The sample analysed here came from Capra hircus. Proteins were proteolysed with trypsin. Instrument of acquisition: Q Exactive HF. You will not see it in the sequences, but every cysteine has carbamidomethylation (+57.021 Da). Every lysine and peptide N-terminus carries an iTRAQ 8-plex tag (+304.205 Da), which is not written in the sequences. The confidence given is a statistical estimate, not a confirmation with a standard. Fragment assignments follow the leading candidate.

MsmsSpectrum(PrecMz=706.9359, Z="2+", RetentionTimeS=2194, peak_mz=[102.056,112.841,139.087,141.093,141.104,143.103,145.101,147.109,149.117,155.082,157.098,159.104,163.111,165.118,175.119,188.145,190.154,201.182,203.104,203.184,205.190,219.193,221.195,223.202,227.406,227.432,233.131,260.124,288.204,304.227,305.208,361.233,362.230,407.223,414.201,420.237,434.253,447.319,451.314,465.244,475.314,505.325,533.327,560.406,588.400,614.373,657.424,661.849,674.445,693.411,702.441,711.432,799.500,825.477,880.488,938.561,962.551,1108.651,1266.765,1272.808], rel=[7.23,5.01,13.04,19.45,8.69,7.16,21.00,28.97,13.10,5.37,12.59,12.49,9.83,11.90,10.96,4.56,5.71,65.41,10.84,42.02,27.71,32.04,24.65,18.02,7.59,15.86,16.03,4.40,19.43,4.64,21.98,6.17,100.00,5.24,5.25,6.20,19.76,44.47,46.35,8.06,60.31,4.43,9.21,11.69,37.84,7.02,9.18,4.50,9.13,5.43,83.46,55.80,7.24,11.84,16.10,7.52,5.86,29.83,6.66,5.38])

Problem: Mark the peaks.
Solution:
451.314	y(1)+
614.373	y(2)+
711.432	y(3)+
825.477	y(4)+
938.561	y(5)+
362.230	b(1)+
475.314	b(2)+
588.400	b(3)+
702.441	b(4)+
799.500	b(5)+
962.551	b(6)+
447.319	a(2)+
560.406	a(3)+
674.445	a(4)+

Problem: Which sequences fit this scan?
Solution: GILNPYK, high, 99%

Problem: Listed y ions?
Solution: y1, y2, y3, y4 and y5.

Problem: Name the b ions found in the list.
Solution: b1, b2, b3, b4, b5 and b6.